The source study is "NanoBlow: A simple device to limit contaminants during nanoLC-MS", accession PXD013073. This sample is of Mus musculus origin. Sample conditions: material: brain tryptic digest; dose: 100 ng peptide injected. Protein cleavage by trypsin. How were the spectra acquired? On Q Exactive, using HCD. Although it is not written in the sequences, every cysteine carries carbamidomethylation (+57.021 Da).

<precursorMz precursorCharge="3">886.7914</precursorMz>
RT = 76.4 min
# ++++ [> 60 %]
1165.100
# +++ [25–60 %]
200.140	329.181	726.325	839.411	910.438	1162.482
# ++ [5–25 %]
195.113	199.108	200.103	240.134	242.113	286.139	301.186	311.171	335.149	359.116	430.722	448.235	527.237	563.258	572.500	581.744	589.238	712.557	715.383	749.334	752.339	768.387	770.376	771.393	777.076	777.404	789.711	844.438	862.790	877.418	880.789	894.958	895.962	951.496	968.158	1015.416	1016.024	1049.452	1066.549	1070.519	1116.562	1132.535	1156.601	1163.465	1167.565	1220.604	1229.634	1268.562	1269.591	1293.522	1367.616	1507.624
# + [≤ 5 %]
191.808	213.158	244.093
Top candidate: AKEPTTQITEEVRDQLLEASAATR as its M+1 isotope
P(correct): 85%
Chemical formula: C111H189N33O42
From protein: Inositol 1,4,5-trisphosphate-gated calcium channel ITPR1 (Itpr1, P11881)
Residues: 1900-1923
Organism: Mus musculus
Measured neutral mass: 2657.352 Da (M+1 peak)
Stretches of unproven order: A1-K2, T5-Q7, V12-R24
Peak assignments: 200.14 is b2, 301.19 is a3, 311.17 is b3-18, 329.18 is b3, 715.38 is y13^2+, 771.39 is y14-17^2+, 844.44 is y15^2+, 880.79 is precursor-17^3+, 894.96 is y16^2+, 951.50 is y17^2+, 1116.56 is y20^2+, 1156.60 is y11-18, 1165.10 is y21^2+, 1220.60 is y22-18^2+, 1229.63 is y22^2+